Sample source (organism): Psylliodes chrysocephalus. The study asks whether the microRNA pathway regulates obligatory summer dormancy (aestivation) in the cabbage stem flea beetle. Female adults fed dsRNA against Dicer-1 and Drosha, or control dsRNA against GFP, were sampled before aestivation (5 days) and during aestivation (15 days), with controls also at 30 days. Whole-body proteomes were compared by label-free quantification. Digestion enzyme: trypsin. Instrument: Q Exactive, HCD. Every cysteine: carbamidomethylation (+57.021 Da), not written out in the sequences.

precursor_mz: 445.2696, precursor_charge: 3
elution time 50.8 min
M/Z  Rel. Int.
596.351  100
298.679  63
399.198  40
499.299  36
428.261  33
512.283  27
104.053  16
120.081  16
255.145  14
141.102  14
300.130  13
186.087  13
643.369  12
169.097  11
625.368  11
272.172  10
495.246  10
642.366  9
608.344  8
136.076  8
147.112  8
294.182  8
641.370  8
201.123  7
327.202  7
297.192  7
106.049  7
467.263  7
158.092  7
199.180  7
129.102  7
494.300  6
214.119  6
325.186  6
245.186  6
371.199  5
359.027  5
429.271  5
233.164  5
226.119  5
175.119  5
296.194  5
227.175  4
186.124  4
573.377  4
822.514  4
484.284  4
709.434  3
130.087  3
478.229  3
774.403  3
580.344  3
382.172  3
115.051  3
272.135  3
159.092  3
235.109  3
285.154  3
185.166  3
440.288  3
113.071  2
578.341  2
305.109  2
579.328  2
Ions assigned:
- 175.12: y1
- 272.17: y2
- 186.12: y3²⁺
- 428.26: y4
- 499.30: y5
- 596.35: y6
- 298.68: y6²⁺
- 709.43: y7
- 822.51: y8
- 186.09: b2
- 300.13: b3
- 399.20: b4
- 512.28: b5
- 625.37: b6
- 255.15: y2-NH3
- 579.33: y6-NH3
- 382.17: b4-NH3
- 608.34: b6-NH3
- 158.09: a2
- 272.14: a3
- 484.28: a5
- 141.10: int(PA-CO)
- 169.10: int(PA)
- 199.18: int(II-CO)
- 214.12: int(NV)
- 226.12: int(PAG)
- 227.18: int(II)
- 285.15: int(ANV)
- 325.19: int(PAGV)
- 327.20: int(NVI)
- 440.29: int(NVII)
Best hit: NANVIIIPAGVPR
Assignment confidence: very strong, 99%
Mods: none | Monoisotopic mass: 1332.7878 Da | Precursor mass error: -0.6 ppm | Explained intensity: 70% | Bonds covered: 11 of 12 | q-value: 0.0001 | From protein: Malate dehydrogenase, mitochondrial (PSYICH_LOCUS1346, A0A9P0CJV0) | Protein's organism: Psylliodes chrysocephalus | Observed mass: 1332.787 Da | Stretches of unproven order: N1-A2